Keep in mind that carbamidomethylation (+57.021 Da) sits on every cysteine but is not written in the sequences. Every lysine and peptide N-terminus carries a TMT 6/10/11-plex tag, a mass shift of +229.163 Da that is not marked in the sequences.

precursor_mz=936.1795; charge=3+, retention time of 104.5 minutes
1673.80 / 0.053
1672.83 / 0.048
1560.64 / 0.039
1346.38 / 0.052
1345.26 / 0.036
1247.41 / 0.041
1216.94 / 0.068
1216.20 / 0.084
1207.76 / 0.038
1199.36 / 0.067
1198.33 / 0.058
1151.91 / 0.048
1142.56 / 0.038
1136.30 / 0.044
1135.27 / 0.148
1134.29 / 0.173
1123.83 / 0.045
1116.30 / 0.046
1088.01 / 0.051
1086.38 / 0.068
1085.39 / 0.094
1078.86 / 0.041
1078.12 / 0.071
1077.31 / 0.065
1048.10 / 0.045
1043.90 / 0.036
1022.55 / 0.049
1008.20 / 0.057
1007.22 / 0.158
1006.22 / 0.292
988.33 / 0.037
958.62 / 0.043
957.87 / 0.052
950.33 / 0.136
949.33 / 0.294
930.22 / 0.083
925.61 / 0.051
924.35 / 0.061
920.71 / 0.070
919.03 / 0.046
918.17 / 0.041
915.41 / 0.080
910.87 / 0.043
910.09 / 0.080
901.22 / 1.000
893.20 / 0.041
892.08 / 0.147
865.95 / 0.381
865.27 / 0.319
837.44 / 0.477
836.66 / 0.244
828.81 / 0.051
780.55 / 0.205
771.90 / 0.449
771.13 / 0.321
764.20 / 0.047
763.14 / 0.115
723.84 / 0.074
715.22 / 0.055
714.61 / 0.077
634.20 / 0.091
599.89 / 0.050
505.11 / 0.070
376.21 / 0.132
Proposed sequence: VGVNSQTGIIFTLLGAGGEEEEK (confidence 99%)
Modified residues: only the fixed ones
Formula: C118[13C]8H206N28[15N]2O41
Mass error: +0.0 ppm
Share of listed intensity explained: 67%
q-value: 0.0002
Order not fixed by the main ion series: V1-T7, G8-I9, F11-T12
Interpreted peaks: 901.22 b16++, 837.44 b14++, 865.95 b15++, 771.13 b13-H2O++, 949.33 y6, 1006.22 y7, 780.55 b13++, 1134.29 y9, 1007.22 y7 isotope, 1135.27 y9 isotope, 892.08 y5 or b16-H2O++, 950.33 y6 isotope, 376.21 y1, 763.14 y4, 1085.39 b9, 634.20 y3, 1216.20 b22++, 930.22 p-H2O+++, 915.41 b7, 723.84 b12++, 505.11 y2, 1086.38 b9 isotope, 1077.31 y8, 1198.33 b10, 1673.80 b14 isotope, 957.87 b18++, 1022.55 b19++, 1672.83 b14, 764.20 y4 isotope, 1116.30 y9-H2O, 1247.41 y10, 1142.56 b21-H2O++

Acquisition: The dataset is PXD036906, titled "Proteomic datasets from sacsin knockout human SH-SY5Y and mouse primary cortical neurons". Material from Mus musculus was analysed. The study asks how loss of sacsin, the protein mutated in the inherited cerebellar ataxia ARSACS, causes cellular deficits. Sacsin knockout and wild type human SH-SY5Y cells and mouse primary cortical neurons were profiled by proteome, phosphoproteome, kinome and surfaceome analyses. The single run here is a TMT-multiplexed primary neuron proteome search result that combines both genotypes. Digestion of the proteins employed trypsin. Ion dissociation was performed by CID. Fragment m/z values are accurate only to about 0.5.